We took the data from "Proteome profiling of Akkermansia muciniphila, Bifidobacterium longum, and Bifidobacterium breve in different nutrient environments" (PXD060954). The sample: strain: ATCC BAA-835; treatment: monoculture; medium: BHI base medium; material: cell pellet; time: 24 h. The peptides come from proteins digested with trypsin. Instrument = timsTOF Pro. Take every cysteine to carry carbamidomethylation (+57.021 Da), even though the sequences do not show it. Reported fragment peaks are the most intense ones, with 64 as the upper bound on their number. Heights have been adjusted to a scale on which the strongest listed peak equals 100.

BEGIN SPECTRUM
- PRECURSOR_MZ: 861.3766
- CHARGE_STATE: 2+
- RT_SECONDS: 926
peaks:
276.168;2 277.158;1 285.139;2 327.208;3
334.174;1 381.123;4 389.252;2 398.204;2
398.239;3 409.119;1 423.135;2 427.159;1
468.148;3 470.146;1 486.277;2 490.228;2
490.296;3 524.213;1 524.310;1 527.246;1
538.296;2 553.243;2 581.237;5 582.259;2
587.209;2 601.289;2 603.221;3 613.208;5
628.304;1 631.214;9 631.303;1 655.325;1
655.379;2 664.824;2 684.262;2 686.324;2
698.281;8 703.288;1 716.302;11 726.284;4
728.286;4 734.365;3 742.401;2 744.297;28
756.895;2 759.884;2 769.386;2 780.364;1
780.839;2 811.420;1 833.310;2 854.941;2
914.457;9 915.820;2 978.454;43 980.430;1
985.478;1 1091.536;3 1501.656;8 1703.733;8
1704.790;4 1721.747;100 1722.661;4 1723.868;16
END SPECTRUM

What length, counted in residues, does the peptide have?
Peptide length = 14 residues.

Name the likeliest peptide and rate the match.
YGCSYLPM(+15.99)DETLTR
Est. probability: 99%

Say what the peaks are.
276.168 -> y2; 381.123 -> b3; 389.252 -> y3; 468.148 -> b4; 490.296 -> y4; 524.213 -> internal CSYL; 603.221 -> a5; 613.208 -> b5-18; 631.214 -> b5; 716.302 -> a6; 726.284 -> b6-18; 734.365 -> y6; 744.297 -> b6; 914.457 -> y8-64; 978.454 -> y8; 1091.536 -> y9; 1501.656 -> y12; 1721.747 -> precursor